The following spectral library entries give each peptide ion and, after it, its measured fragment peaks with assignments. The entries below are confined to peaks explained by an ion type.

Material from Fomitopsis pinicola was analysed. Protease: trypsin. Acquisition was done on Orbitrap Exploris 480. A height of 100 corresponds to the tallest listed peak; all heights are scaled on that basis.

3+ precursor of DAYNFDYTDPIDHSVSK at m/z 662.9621
120.080(19) immonium F;
129.102(19) y1-H2O;
130.086(12) y1-NH3;
136.076(100) immonium Y;
147.113(11) y1;
159.076(21) a2;
187.072(6) b2;
234.122(7) int. NF-CO;
234.148(6) y2;
262.117(5) int. NF;
263.104(5) int. FD;
278.115(10) int. YN;
350.134(4) b3;
377.146(5) int. NFD;
420.250(4) y4;
441.737(10) y8 2+;
557.305(7) y5;
672.332(6) y6;
882.467(30) y8;
997.501(10) y9;
1098.543(7) y10
Assignment confidence: near certain, 99%

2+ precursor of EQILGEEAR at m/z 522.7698
175.119(24) y1;
240.098(48) b2-H2O;
246.156(15) y2;
258.109(40) b2;
353.183(18) b3-H2O;
371.195(9) b3;
375.198(12) y3;
561.262(100) y5;
674.350(92) y6;
787.434(48) y7
Assignment confidence: near certain, 99%

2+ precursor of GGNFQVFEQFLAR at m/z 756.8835
120.081(24) immonium F;
172.071(6) int. GN;
175.120(23) y1;
229.093(33) b3;
246.157(12) y2;
258.109(5) int. EQ;
276.135(13) int. FQ;
348.167(17) a4;
359.131(6) b4-NH3;
376.163(17) b4;
487.197(14) b5-NH3;
506.304(8) y4;
586.267(8) b6-NH3;
634.367(16) y5;
763.408(30) y6;
910.480(100) y7;
1009.545(72) y8;
1120.576(16) y9-NH3;
1137.616(31) y9;
1284.691(8) y10
Assignment confidence: near certain, 99%

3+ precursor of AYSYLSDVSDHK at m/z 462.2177
129.102(25) y1-H2O;
136.076(100) immonium Y;
147.113(11) y1;
207.113(37) a2;
235.108(8) b2;
266.162(7) y2-H2O;
284.171(16) y2;
486.232(11) y4;
585.299(10) y5;
700.331(8) y6;
787.362(22) y7;
900.448(16) y8
Assignment confidence: near certain, 99%

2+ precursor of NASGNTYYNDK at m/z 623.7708
129.102(6) y1-H2O;
130.087(7) y1-NH3;
136.077(9) immonium Y;
141.066(30) int. AS-H2O;
147.113(7) y1;
158.092(100) a2;
159.077(4) int. AS;
169.060(10) b2-NH3;
172.074(3) int. GN;
186.087(55) b2;
255.109(9) b3-H2O;
262.140(15) y2;
273.119(8) b3;
312.130(5) b4-H2O;
359.155(6) y3-NH3;
376.183(20) y3;
393.139(6) int. YND;
522.217(7) y4-NH3;
539.250(31) y4;
702.310(20) y5;
803.357(10) y6;
917.409(6) y7;
974.421(20) y8;
1044.428(11) y9-NH3;
1061.456(43) y9
Assignment confidence: near certain, 99%